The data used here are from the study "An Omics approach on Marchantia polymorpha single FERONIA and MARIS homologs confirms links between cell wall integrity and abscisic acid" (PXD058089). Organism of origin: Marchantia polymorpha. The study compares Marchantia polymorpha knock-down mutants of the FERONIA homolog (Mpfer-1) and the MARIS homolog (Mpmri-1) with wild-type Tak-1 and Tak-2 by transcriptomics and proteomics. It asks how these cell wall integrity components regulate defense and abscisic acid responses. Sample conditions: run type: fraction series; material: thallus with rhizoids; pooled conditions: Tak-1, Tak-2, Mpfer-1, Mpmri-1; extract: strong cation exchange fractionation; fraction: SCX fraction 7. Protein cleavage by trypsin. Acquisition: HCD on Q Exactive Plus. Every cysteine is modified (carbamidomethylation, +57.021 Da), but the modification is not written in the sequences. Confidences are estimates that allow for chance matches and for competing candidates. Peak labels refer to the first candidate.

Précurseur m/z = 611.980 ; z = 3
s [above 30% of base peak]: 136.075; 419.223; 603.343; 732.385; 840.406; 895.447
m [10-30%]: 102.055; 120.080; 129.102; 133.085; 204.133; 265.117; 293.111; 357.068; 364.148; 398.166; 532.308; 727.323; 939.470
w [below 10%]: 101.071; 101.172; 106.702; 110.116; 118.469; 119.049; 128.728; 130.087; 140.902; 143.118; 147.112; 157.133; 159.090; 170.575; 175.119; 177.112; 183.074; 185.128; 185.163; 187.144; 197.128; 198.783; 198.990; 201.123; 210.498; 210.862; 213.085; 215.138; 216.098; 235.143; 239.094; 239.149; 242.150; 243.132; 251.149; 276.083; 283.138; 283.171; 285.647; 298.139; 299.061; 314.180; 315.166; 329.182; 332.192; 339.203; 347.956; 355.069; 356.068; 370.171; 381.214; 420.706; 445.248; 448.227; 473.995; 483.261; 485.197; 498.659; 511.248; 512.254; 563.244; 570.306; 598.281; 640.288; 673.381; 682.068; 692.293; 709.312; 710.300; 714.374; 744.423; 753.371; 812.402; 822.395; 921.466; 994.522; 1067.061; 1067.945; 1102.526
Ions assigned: 147.112 [y1 +K]; 204.133 [y2 +G]; 332.192 [y3 +Q]; 419.223 [y4 +S]; 532.308 [y5 +I]; 603.343 [y6 +A]; 732.385 [y7 +E]; 895.447 [y8 +Y]; 448.227 [y8^2]; 994.522 [y9 +V]; 370.171 [b4]; 485.197 [b5 +D]; 598.281 [b6 +I]; 727.323 [b7 +E]; 840.406 [b8 +L]; 939.470 [b9 +V]; 1102.526 [b10 +Y]; 129.102 [y1-18]; 130.087 [y1-17]; 314.180 [y3-18]; 315.166 [y3-17]; 714.374 [y7-18]; 709.312 [b7-18]; 710.300 [b7-17]; 822.395 [b8-18]; 921.466 [b9-18]; 157.133 [int(AI-28)]; 185.128 [int(AI)]; 201.123 [int(IS)]; 215.138 [int(IE-28)]; 216.098 [int(SQ)]; 243.132 [int(IE)]; 265.117 [int(YE-28)]; 283.138 [int(PGQ)]; 293.111 [int(YE)]; 329.182 [int(ISQ)]; 364.148 [int(YEA)]; 398.166 [int(PGQD)]; 511.248 [int(PGQDI)]; 640.288 [int(PGQDIE)]; 101.071 [immonium Q]; 102.055 [immonium E]; 136.075 [immonium Y]
Sequence: SPGQDIELVYEAISQGK (very strong)
Matched intensity: 69% | Bond coverage: 13 of 16 | Residues whose order the peaks leave open: S1-Q4